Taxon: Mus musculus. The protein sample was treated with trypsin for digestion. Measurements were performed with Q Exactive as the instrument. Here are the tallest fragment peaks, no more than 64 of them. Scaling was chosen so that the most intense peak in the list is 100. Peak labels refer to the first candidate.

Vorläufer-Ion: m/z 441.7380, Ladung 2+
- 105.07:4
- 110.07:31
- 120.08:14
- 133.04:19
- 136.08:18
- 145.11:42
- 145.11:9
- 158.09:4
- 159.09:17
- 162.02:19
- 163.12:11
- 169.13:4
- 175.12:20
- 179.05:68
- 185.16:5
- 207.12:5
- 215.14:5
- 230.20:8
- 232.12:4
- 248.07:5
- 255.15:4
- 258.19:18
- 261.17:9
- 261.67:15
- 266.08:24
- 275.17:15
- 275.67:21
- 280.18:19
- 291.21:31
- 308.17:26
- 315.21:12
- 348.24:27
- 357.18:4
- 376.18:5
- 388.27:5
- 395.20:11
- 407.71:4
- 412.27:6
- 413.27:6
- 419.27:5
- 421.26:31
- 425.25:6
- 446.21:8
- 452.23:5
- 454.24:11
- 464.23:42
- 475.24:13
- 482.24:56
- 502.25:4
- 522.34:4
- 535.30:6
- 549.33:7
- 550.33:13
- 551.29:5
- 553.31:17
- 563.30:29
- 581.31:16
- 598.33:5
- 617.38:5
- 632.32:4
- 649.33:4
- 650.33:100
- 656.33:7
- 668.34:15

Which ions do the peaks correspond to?
136.08 immonium Y; 145.11 cleaved tag; 215.14 y2; 280.18 a1; 308.17 b1; 395.20 b2; 454.24 a3; 464.23 b3-H2O; 482.24 b3; 553.31 a4; 563.30 b4-H2O; 581.31 b4; 650.33 b5-H2O; 668.34 b5

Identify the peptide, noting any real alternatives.
[iTRAQ4plex]-YSSVSVP [0.95]